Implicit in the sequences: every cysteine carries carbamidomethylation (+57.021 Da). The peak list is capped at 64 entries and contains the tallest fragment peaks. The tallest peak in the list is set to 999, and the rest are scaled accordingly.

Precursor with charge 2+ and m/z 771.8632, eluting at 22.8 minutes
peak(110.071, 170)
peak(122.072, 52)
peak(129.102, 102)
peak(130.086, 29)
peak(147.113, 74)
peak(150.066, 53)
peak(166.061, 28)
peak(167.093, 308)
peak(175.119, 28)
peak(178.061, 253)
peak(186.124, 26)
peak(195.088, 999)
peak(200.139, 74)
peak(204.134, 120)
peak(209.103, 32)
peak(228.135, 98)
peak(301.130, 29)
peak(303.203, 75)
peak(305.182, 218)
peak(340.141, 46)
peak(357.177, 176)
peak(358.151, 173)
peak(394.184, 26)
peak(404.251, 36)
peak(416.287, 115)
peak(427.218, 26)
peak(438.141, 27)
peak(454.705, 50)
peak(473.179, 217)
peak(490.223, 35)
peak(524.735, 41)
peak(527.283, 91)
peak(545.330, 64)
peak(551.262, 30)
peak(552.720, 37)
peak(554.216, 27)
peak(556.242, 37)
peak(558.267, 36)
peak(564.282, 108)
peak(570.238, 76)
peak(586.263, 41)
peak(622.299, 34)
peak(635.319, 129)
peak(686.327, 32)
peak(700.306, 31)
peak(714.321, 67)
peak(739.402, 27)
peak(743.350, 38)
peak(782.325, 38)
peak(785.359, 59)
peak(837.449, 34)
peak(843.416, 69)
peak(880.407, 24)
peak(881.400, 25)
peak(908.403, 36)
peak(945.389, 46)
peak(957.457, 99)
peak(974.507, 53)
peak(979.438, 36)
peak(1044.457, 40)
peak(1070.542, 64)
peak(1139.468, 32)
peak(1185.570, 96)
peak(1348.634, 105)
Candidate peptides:
- GHYDINAHACVTGK - 0.99
Monoisotopic mass: 1541.7045 Da
Fragment assignments: 147.113 y1; 204.134 y2; 305.182 y3; 404.251 y4; 564.282 y5; 635.319 y6; 843.416 y8; 957.457 y9; 1070.542 y10; 1185.570 y11; 1348.634 y12; 743.350 y13(2+); 195.088 b2; 358.151 b3; 473.179 b4; 586.263 b5; 700.306 b6; 908.403 b8; 454.705 b8(2+); 979.438 b9; 490.223 b9(2+); 1139.468 b10; 570.238 b10(2+); 129.102 y1-H2O; 130.086 y1-NH3; 186.124 y2-H2O; 340.141 b3-H2O; 167.093 a2; 558.267 a5; 880.407 a8; 200.139 int. IN-CO; 209.103 int. AH; 228.135 int. IN; 301.130 int. HY; 394.184 int. NAHA; 110.071 immonium H

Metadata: The sample was obtained from Homo sapiens. Sample conditions: clinical group: histologically normal; time: adult; material: kidney; extract: basic reversed-phase peptide fractionation; method: basic reversed-phase fractionation, LTQ Orbitrap Velos; fraction: 13. Fragmentation mode: HCD.